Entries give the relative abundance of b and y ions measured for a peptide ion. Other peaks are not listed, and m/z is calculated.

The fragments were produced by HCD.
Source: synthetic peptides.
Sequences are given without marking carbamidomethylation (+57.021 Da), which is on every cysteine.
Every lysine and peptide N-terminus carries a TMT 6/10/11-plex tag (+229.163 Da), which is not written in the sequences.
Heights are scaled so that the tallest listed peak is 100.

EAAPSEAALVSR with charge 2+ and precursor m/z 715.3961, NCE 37
<peaks>
175.119 ... 52 [y1]
262.151 ... 13 [y2]
359.213 ... 83 [b1]
361.219 ... 9 [y3]
430.250 ... 91 [b2]
474.303 ... 11 [y4]
501.287 ... 100 [b3]
545.341 ... 7 [y5]
616.378 ... 39 [y6]
685.372 ... 13 [b5]
745.420 ... 5 [y7]
814.414 ... 36 [b6]
832.452 ... 7 [y8]
885.452 ... 27 [b7]
929.505 ... 67 [y9]
956.489 ... 47 [b8]
1000.542 ... 25 [y10]
1069.573 ... 16 [b9]
1071.579 ... 41 [y11]
1168.641 ... 4 [b10]
1255.673 ... 11 [b11]
</peaks>

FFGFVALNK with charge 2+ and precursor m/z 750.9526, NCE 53
<peaks>
376.276 ... 21 [y1]
377.239 ... 100 [b1]
490.319 ... 13 [y2]
524.307 ... 38 [b2]
581.328 ... 63 [b3]
603.403 ... 4 [y3]
674.440 ... 4 [y4]
728.397 ... 30 [b4]
827.465 ... 6 [b5]
898.502 ... 2 [b6]
</peaks>

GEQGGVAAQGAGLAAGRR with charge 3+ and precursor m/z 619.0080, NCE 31
<peaks>
658.336 ... 100 [b5]
757.404 ... 100 [b6]
828.441 ... 100 [b7]
840.953 ... 100 [b17++]
</peaks>

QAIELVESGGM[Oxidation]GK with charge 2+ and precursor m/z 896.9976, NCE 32
<peaks>
358.229 ... 86 [b1]
376.276 ... 20 [y1]
429.266 ... 88 [b2]
433.297 ... 36 [y2]
542.350 ... 76 [b3]
580.333 ... 4 [y3]
637.354 ... 6 [y4]
671.393 ... 100 [b4]
694.376 ... 13 [y5]
781.408 ... 25 [y6]
784.477 ... 85 [b5]
883.545 ... 66 [b6]
910.450 ... 31 [y7]
1009.519 ... 20 [y8]
1012.588 ... 44 [b7]
1099.620 ... 15 [b8]
1122.603 ... 15 [y9]
1156.641 ... 6 [b9]
1213.663 ... 10 [b10]
1251.645 ... 18 [y10]
1364.729 ... 9 [y11]
1435.766 ... 14 [y12]
</peaks>

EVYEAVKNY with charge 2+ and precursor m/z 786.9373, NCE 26
<peaks>
359.213 ... 66 [b1]
458.281 ... 57 [b2]
621.345 ... 28 [b3]
639.379 ... 89 [b7++]
653.382 ... 49 [y3]
696.400 ... 100 [b8++]
750.387 ... 60 [b4]
752.450 ... 24 [y4]
821.424 ... 48 [b5]
823.488 ... 59 [y5]
920.493 ... 50 [b6]
952.530 ... 34 [y6]
1115.593 ... 69 [y7]
1214.662 ... 53 [y8]
</peaks>

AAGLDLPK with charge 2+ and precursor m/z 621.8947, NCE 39
<peaks>
301.207 ... 49 [b1]
372.244 ... 25 [b2]
376.276 ... 32 [y1]
429.266 ... 20 [b3]
473.328 ... 100 [y2]
542.350 ... 11 [b4]
586.413 ... 41 [y3]
657.377 ... 82 [b5]
701.440 ... 7 [y4]
770.461 ... 21 [b6]
814.524 ... 2 [y5]
867.514 ... 1 [b7]
871.545 ... 6 [y6]
942.582 ... 8 [y7]
</peaks>

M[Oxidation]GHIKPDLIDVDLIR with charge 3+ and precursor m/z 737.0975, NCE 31
<peaks>
175.119 ... 59 [y1]
286.147 ... 1 [b3++]
288.203 ... 4 [y2]
377.206 ... 11 [b1]
401.287 ... 100 [y3]
434.227 ... 4 [b2]
516.314 ... 4 [y4]
521.318 ... 72 [b5++]
571.286 ... 9 [b3]
584.832 ... 3 [y10++]
615.382 ... 83 [y5]
627.357 ... 91 [b7++]
730.409 ... 12 [y6]
740.442 ... 9 [b9++]
763.461 ... 32 [y11++]
797.955 ... 55 [b10++]
820.003 ... 20 [y12++]
843.493 ... 9 [y7]
847.489 ... 4 [b11++]
888.533 ... 8 [y13++]
905.003 ... 68 [b12++]
917.043 ... 34 [y14++]
956.578 ... 91 [y8]
961.545 ... 18 [b13++]
1018.087 ... 14 [b14++]
1071.604 ... 5 [y9]
1168.657 ... 75 [y10]
1525.915 ... 3 [y11]
</peaks>

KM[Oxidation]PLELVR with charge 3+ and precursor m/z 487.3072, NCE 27
<peaks>
175.119 ... 100 [y1]
274.187 ... 4 [y2]
294.218 ... 29 [b1++]
363.729 ... 4 [y6++]
367.735 ... 29 [b2++]
387.271 ... 34 [y3]
472.804 ... 12 [b4++]
516.314 ... 9 [y4]
537.325 ... 71 [b5++]
587.428 ... 6 [b1]
593.867 ... 87 [b6++]
629.398 ... 8 [y5]
643.401 ... 57 [b7++]
726.451 ... 23 [y6]
873.486 ... 3 [y7]
</peaks>

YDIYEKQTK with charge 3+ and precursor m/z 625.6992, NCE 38
<peaks>
376.276 ... 34 [y1]
393.234 ... 25 [b1]
477.323 ... 27 [y2]
481.824 ... 34 [y4++]
508.260 ... 100 [b2]
546.345 ... 13 [y5++]
605.382 ... 25 [y3]
621.345 ... 25 [b3]
627.877 ... 26 [y6++]
635.858 ... 13 [b6++]
684.419 ... 47 [y7++]
699.887 ... 10 [b7++]
741.932 ... 22 [y8++]
750.411 ... 7 [b8++]
784.408 ... 14 [b4]
913.450 ... 18 [b5]
962.640 ... 3 [y4]
1091.682 ... 2 [y5]
1254.746 ... 3 [y6]
</peaks>